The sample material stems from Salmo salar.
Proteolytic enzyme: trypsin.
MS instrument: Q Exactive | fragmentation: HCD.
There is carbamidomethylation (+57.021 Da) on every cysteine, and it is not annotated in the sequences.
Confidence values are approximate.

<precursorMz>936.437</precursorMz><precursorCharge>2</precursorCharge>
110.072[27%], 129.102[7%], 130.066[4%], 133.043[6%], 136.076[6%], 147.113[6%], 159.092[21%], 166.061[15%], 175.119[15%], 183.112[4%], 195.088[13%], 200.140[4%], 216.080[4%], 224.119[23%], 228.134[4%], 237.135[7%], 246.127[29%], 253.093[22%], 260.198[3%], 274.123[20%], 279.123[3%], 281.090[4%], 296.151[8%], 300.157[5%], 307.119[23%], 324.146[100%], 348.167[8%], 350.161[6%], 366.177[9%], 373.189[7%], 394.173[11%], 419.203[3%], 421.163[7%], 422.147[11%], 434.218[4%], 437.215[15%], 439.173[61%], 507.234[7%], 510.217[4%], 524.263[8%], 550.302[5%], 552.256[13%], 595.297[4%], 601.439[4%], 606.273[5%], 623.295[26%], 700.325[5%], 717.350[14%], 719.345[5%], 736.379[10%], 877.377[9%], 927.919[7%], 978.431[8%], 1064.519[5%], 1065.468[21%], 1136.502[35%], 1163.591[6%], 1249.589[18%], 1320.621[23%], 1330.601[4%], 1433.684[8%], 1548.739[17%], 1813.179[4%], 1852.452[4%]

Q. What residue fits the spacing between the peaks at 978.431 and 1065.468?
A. A difference of 87.037 is observed; it matches serine (S), residue mass 87.032.

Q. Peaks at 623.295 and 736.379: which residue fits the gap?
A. Difference 113.084, in line with leucine or isoleucine (L/I) (residue mass 113.084).

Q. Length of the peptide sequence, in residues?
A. A total of 15 residues.

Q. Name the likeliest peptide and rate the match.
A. WHDIAIASTCPWMQR (99%)

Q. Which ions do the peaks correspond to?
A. 110.07 immonium H, 133.04 immonium C(cam), 159.09 immonium W, 175.12 y1, 253.09 internal HD, 296.15 a2, 300.16 internal DIA, 324.15 b2, 366.18 internal HDI, 421.16 b3-H2O, 434.22 y3, 437.22 internal HDIA, 439.17 b3, 524.26 a4, 552.26 b4, 595.30 a5, 623.30 b5, 700.33 y5-NH3, 717.35 y5, 736.38 b6, 877.38 y6, 927.92 parent-NH3(2+), 978.43 y7, 1065.47 y8, 1136.50 y9, 1249.59 y10, 1320.62 y11, 1548.74 y13

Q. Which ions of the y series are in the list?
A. y1, y3, y5, y6, y7, y8, y9, y10, y11 and y13.

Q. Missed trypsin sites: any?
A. No missed cleavages.